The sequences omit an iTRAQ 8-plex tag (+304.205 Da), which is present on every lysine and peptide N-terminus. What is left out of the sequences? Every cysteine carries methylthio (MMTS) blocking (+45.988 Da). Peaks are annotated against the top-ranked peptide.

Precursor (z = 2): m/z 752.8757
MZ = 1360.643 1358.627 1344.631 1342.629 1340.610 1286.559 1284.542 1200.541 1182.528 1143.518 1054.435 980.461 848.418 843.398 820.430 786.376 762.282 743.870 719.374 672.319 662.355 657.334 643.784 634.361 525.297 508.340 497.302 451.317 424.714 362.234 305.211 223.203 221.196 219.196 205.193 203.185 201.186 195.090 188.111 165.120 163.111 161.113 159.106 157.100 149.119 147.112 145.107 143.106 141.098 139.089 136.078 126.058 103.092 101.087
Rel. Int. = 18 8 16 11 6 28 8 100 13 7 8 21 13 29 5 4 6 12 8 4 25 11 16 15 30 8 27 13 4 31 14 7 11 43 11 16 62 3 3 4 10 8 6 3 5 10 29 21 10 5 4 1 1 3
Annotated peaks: y1 +K at 451.32 | y2 +G at 508.34 | y3 +C at 657.33 | y4 +E at 786.38 | y5 +G at 843.40 | y6 +H at 980.46 | y7 +Y at 1143.52 | b1 +G at 362.23 | b2 +Y at 525.30 | b3 +H at 662.36 | b4 +G at 719.37 | b5 +E at 848.42 | b5 2+ at 424.71 | b7 +CG at 1054.44 | a2 at 497.30 | a3 at 634.36 | precursor-H2O 2+ at 743.87 | intact tag at 305.21
Shortlist:
- GYHGECGK [0.99]
Elemental formula: C50[13C]14H101N17[15N]2O18S2
Theoretical neutral mass: 1503.7424 Da
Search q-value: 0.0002

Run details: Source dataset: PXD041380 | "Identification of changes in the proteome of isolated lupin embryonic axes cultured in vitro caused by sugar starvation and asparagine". Organisms in this study: Lupinus albus and Lupinus mutabilis. Sample conditions: material: embryonic axes; time: 96 h in vitro culture; medium: Heller medium. The proteins underwent trypsin digestion. Run on Q Exactive.